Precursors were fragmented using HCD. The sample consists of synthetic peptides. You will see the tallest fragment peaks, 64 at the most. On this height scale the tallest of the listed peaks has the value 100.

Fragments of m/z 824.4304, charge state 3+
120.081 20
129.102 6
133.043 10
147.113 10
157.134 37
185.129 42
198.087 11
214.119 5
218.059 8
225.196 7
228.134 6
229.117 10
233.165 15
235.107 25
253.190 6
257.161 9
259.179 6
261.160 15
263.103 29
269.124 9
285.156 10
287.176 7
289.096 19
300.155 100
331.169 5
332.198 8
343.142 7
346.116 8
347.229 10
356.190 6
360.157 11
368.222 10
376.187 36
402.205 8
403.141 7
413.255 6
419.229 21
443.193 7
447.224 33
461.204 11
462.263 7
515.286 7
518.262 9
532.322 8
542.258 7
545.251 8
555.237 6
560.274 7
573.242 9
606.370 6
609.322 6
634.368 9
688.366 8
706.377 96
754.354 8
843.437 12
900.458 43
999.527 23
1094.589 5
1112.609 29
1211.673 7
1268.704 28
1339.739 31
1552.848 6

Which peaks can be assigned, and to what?
147.11 y1 +K; 347.23 y3 +TV; 609.32 y5 +FD; 706.38 y6 +P; 843.44 y7 +H; 900.46 y8 +G; 999.53 y9 +V; 1112.61 y10 +L; 1211.67 y11 +V; 1268.70 y12 +G; 1339.74 y13 +A; 1552.85 y16 +GGV; 185.13 b2 +AL; 300.16 b3 +D; 447.22 b4 +F; 688.37 b7 +LAG; 129.10 y1-H2O; 157.13 a2; 419.23 a4; 214.12 internal GGV; 218.06 internal GC(cam); 228.13 internal GVA; 229.12 internal LD; 233.17 internal FL-CO; 235.11 internal DF-CO; 261.16 internal FL; 263.10 internal DF; 285.16 internal AGGV; 289.10 internal AGC(cam); 332.20 internal FLA; 346.12 internal GC(cam)AG; 360.16 internal PFD; 376.19 internal LDF; 461.20 internal PFDT; 560.27 internal PFDTV; 120.08 imm F; 133.04 imm C(cam)

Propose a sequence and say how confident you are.
- ALDFLAGC(cam)AGGVAGVLVGHPFDTVK: secure, 99%